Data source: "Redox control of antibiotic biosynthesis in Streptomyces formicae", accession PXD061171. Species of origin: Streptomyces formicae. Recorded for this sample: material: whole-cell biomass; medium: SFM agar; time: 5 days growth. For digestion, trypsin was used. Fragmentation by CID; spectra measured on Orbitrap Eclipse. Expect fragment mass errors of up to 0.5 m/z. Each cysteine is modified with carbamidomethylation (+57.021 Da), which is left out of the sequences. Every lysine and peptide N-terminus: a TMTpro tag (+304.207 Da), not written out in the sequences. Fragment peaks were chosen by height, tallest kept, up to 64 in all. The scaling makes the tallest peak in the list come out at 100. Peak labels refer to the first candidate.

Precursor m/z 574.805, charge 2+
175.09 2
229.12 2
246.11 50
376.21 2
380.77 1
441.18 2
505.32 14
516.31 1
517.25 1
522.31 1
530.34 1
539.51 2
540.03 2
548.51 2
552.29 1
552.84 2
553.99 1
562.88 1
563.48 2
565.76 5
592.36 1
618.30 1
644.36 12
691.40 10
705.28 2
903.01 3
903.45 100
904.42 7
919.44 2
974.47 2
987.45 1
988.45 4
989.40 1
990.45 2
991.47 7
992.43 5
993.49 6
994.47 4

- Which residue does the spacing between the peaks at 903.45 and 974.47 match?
  Peak-to-peak difference 71.02; matches alanine (A), residue mass 71.04.

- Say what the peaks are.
  y1 (175.09), y2-NH3 (229.12), y2 (246.11), b2 (505.32), precursor-H2O++ (565.76), y5 (644.36), b3 (691.40), b5 (903.45), b5 iso1 (904.42), b6 (974.47)

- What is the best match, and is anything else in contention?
  AEWPDAR
Confidence: very high, 98%

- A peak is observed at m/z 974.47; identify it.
  Peak m/z 974.47 -> b6: the first 6 residues (AEWPDA), charge 1+.